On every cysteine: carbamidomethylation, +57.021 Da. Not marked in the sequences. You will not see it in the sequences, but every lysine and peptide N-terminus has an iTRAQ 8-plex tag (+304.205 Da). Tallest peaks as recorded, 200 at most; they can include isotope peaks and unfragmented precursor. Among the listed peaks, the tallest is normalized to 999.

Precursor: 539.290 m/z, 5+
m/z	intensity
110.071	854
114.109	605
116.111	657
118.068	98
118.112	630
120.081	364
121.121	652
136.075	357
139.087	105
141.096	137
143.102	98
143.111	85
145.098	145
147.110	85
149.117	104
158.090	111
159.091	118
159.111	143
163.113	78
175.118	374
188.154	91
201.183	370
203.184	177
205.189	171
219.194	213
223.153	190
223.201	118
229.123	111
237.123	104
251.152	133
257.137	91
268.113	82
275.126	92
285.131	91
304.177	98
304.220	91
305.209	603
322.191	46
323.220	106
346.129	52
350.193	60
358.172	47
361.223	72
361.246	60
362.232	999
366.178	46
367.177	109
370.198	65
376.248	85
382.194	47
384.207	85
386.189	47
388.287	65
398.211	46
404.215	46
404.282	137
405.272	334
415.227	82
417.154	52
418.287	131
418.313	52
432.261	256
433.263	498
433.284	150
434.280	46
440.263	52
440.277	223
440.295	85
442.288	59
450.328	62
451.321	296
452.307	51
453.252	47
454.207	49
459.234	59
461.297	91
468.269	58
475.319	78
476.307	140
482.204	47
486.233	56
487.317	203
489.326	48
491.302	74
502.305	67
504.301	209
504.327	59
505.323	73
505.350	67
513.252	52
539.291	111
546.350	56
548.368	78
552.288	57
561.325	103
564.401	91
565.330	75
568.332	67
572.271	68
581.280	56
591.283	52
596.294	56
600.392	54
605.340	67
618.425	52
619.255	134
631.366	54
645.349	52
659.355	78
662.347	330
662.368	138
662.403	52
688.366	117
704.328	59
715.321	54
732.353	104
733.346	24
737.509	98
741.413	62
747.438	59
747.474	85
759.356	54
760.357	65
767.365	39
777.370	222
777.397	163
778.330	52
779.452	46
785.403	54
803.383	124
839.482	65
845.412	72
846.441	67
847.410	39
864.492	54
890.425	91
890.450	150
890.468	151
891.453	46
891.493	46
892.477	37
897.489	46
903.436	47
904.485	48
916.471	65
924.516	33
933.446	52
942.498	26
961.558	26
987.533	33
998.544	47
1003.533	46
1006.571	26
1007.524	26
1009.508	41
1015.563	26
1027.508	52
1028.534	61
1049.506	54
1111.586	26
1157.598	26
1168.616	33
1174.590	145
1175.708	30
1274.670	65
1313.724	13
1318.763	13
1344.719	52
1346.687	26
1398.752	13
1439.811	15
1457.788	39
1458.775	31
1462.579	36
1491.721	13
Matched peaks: 110.071 is imm H, 114.109 is reporter ion, 116.111 is reporter ion, 118.112 is reporter ion, 121.121 is reporter ion, 158.090 is y1-NH3, 175.118 is y1, 305.209 is whole tag, 361.223 is y3, 362.232 is b1, 366.178 is int(HLD), 405.272 is a2, 415.227 is y4-NH3, 432.261 is y4, 433.263 is b2, 476.307 is a3, 504.301 is b3, 662.347 is y6, 759.356 is y7-H2O, 760.357 is y7-NH3, 777.370 is y7, 890.450 is y8, 891.453 is y8 M+1, 1007.524 is b16-NH3++, 1009.508 is y9-H2O, 1027.508 is y9, 1157.598 is b19-H2O++, 1174.590 is y10, 1457.788 is y13
Plausible peptides:
1. GAALDTQHHLAVFHLDTEASVR: fairly high, 90%
Modifications: only the fixed ones | Chemical formula: C111[13C]7H186N35[15N]O36 | Monoisotopic mass: 2691.4036 Da | Intensity explained: 41% | Cleavages seen: 12 of 21 | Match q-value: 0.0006 | From protein: Laminin subunit alpha 5 (LAMA5, A0ABI7WF80) | Position in protein: 1153-1174 | Species: Felis catus | Precursor neutral mass: 2691.414 Da | Order not shown by the fragments: L4-H9, L10-V12, T17-E18, S20-V21

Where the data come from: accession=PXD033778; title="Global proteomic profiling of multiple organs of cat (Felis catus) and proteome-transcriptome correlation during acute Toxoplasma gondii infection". Sample organism: Felis catus. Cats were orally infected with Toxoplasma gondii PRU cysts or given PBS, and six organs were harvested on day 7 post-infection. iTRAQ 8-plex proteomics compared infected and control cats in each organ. The sample: time: 7 days post-infection. Enzymatic digestion was performed using trypsin. Note that the instrument was TripleTOF 5600.